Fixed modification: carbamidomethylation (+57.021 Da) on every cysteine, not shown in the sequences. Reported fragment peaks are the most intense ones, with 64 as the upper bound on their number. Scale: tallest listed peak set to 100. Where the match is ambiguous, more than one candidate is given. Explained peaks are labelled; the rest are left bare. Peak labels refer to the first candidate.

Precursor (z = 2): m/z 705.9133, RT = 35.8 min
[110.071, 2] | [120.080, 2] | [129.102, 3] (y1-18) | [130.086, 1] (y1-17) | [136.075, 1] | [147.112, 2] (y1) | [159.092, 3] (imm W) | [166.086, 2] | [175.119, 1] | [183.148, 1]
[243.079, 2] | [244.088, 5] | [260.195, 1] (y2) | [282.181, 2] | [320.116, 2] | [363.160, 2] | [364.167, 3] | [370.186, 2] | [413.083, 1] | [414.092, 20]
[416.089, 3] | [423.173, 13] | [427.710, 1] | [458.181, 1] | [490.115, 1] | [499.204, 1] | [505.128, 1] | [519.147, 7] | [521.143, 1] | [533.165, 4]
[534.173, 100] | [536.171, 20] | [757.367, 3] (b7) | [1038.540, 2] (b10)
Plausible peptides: {"M[Oxidation]GLWVT[Dehydrated]APIALLK": "35%", "another sequence or form": "65%"}

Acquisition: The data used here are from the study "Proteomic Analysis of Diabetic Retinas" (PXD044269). This sample is of Mus musculus origin. Experimental condition: strain: C57BL/6J; material: retina; extract: global proteome (no glycan enrichment). Proteins were subjected to digestion with trypsin. How were the spectra acquired? On LTQ Orbitrap Velos, using HCD.